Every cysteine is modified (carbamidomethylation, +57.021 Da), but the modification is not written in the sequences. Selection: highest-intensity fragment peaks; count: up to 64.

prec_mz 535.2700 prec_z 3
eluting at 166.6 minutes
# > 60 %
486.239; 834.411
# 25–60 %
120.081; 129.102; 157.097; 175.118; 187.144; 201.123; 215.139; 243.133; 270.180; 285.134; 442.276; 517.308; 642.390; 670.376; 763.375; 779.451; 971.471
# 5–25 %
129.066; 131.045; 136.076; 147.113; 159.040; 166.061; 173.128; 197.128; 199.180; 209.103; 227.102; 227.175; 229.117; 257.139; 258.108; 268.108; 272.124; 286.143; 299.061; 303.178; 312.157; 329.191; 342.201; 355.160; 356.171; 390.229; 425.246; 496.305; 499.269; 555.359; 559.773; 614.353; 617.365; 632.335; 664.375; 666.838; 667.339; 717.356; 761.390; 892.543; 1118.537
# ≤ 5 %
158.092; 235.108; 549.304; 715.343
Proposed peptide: (carb)-DITLFHAMDTLQR (strong)
Formula: C69H110N20O22S | Explained intensity: 40% | Cleavages seen: 10 of 12 | Observed mass: 1602.788 Da | Order not shown by the fragments: T3-L4, T10-L11
Assignments: 834.411 [y7] | 486.239 [y8^2] | 763.375 [y6] | 175.118 [y1] | 517.308 [y4] | 120.081 [F immonium] | 971.471 [y8] | 632.335 [y5] | 559.773 [y9^2] | 355.160 [b3-H2O] | 666.838 [y11^2] | 131.045 [a1] | 356.171 [int(FHA)] | 1118.537 [y9] | 303.178 [y2] | 272.124 [b2] | 159.040 [b1] | 499.269 [int(TLFH)] | 715.343 [b12^2] | 158.092 [y1-NH3]

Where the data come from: Organism of origin: Homo sapiens. Conditions of this sample: run type: fraction series; strain: HEK293; material: cells; dose: 250 µg peptide; fraction: 02. Protease: trypsin. Fragmentation used: HCD.